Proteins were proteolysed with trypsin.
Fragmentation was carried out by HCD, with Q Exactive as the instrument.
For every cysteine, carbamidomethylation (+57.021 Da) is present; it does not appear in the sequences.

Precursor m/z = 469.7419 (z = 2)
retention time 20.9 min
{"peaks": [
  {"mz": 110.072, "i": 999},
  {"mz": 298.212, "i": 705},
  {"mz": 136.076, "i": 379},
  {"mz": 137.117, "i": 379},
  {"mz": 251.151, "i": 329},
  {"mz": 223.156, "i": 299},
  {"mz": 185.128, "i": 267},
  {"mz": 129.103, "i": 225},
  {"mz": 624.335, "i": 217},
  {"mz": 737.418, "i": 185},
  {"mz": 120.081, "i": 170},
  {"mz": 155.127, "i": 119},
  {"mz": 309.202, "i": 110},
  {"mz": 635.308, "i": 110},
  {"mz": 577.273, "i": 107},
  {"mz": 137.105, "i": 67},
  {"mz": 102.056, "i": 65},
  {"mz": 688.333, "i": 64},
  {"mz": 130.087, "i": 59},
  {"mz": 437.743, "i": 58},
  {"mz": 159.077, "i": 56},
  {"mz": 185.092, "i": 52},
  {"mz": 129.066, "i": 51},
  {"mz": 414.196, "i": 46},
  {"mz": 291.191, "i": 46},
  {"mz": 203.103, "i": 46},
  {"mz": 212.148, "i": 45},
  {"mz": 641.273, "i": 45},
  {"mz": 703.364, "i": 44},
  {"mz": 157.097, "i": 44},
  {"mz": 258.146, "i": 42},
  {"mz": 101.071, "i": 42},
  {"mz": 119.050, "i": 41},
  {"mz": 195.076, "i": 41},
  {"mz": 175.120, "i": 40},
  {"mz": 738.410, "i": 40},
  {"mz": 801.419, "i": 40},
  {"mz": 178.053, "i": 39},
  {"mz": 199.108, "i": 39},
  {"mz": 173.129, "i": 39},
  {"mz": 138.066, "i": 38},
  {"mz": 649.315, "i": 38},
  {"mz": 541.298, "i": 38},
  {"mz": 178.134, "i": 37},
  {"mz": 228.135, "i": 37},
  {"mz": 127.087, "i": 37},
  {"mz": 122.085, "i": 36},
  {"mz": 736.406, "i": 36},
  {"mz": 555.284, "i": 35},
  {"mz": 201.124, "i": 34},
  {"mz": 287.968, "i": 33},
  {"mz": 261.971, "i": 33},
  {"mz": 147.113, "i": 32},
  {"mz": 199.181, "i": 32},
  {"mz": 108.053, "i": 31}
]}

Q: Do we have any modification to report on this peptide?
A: Yes, this peptide carries oxidation on M3 and a heavy SILAC label on R7.

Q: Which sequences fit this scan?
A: HLM(ox)QDLR(+10)
Confidence in the match: 99%

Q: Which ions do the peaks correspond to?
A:
m/z 101.071: imm(Q)
m/z 110.072: imm(H)
m/z 185.128: y1
m/z 223.156: a2
m/z 251.151: b2
m/z 298.212: y2
m/z 437.743: prec-CH4SO(2+)
m/z 541.298: y4
m/z 577.273: b5-CH4SO
m/z 624.335: y5-CH4SO
m/z 641.273: b5
m/z 688.333: y5
m/z 737.418: y6-CH4SO
m/z 801.419: y6

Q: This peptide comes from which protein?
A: Ribosome biogenesis protein BRX1 homolog (BRIX1, Q8TDN6, Homo sapiens), residues 76 to 82.

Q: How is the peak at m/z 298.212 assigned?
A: The annotation at m/z 298.212 is y2, which stands for the last 2 residues (LR), charge 1+.

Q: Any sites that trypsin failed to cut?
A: No missed sites.